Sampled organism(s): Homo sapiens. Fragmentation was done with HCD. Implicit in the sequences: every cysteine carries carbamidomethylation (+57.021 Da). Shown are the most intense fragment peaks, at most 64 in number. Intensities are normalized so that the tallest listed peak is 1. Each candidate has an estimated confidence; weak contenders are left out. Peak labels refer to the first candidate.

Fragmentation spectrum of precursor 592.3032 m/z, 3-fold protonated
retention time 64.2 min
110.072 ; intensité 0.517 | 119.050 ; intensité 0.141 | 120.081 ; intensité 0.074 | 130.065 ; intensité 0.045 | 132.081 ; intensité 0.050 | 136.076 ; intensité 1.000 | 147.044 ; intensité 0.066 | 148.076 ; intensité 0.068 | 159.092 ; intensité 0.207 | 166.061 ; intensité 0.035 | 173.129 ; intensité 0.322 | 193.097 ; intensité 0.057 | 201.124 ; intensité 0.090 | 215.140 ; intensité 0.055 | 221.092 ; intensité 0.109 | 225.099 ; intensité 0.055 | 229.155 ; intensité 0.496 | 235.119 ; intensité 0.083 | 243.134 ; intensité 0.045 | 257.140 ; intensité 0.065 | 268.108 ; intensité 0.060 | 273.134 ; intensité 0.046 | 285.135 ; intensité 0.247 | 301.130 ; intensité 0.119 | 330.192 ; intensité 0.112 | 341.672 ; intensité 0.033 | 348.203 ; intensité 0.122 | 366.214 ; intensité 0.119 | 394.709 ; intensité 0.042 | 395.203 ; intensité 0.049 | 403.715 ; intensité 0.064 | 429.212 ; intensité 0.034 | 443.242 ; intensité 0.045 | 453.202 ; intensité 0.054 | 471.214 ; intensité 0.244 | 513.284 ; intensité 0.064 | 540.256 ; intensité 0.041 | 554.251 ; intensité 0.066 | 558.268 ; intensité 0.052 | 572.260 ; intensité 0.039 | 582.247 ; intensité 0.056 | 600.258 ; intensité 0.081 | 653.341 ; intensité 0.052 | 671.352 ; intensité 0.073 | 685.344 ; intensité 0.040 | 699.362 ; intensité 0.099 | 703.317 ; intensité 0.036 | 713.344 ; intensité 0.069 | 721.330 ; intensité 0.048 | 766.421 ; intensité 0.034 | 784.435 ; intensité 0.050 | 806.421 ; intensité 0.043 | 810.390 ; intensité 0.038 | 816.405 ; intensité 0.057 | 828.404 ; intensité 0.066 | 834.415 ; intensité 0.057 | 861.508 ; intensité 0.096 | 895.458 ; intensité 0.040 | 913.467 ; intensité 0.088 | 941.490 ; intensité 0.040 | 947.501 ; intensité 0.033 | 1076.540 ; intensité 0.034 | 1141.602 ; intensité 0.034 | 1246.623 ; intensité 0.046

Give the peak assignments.
  229.155 y2 +PL
  366.214 y3 +H
  513.284 y4 +F
  699.362 y5 +W
  828.404 y6 +E
  941.490 y7 +L
  1141.602 y9 +SL
  806.421 y13++
  221.092 b2 +YG
  721.330 b6
  834.415 b7 +L
  947.501 b8 +L
  1076.540 b9 +E
  348.203 y3-H2O
  810.390 y6-H2O
  703.317 b6-H2O
  816.405 b7-H2O
  193.097 a2
  173.129 int SL-CO
  201.124 int SL
  215.140 int LE-CO
  225.099 int HS
  235.119 int HP
  243.134 int LE
  257.140 int FH-CO
  273.134 int YH-CO
  285.135 int FH
  301.130 int YH
  429.212 int LEW
  471.214 int WFH
  600.258 int EWFH
  110.072 imm H
  120.081 imm F
  136.076 imm Y
  159.092 imm W

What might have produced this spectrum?
YGLYHSLLEWFHPL
Confidence: 0.99

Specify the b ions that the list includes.
b2, b6, b7, b8 and b9.

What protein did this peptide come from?
Tissue alpha-L-fucosidase (FUCA1, P04066), residues 179 to 192.

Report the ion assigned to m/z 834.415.
Assignment for m/z 834.415: b7, i.e. the first 7 residues (YGLYHSL), charge 1+.

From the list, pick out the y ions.
y2, y3, y4, y5, y6, y7, y9 and y13.